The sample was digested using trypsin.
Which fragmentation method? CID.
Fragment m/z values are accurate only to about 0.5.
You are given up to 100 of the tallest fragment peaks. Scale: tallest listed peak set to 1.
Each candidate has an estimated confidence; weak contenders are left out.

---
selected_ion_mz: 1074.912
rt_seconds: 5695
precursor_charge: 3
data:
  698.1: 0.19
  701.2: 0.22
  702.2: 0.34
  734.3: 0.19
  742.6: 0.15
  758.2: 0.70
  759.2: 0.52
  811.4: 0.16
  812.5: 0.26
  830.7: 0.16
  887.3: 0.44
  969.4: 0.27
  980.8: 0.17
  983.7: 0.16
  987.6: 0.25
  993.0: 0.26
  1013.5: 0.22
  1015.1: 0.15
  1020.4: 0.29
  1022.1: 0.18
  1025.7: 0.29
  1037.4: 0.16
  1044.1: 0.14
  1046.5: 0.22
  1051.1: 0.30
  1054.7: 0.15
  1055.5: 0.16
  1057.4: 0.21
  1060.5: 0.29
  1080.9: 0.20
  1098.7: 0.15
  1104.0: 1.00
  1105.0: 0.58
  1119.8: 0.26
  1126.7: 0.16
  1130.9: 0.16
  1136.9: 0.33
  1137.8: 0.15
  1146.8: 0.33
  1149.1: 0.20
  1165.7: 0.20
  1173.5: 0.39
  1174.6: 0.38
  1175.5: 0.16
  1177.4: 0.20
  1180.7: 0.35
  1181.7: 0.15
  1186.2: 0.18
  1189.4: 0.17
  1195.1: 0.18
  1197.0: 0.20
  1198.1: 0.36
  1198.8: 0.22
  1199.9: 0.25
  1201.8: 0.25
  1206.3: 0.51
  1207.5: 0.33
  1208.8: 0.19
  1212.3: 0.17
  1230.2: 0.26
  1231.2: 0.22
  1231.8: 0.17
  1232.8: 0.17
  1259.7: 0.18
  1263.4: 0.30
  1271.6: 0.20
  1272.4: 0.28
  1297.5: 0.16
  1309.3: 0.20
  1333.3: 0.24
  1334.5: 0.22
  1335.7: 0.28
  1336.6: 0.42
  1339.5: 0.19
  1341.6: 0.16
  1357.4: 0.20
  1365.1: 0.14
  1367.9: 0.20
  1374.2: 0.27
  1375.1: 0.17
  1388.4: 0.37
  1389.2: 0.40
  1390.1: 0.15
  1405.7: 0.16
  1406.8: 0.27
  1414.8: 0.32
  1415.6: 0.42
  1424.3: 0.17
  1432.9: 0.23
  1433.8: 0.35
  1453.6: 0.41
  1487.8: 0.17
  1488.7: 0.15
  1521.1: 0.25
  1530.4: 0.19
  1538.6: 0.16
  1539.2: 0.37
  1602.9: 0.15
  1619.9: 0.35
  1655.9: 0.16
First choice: RDGSIPLPAEILAGGCAGGSQVIFTNPLEIVK (0.85); or other (0.15)
Mods: none | Calculated mass: 3221.7118 Da | Explained intensity: 14% | Cleavages seen: 8 of 31 | Measured neutral mass: 3221.714 Da | Order taken from the database: R1-A17, S20-V22, F24-T25, P27-E29, I30-V31
Interpreted peaks:
812.5	y7
1060.5	y9
1173.5	y10
1487.8	y13
811.4	b17++
1025.7	b22++
1206.3	b25++
1263.4	b26++
1432.9	b29++
1539.2	b31++
1146.8	b24-H2O++
1488.7	y13 isotope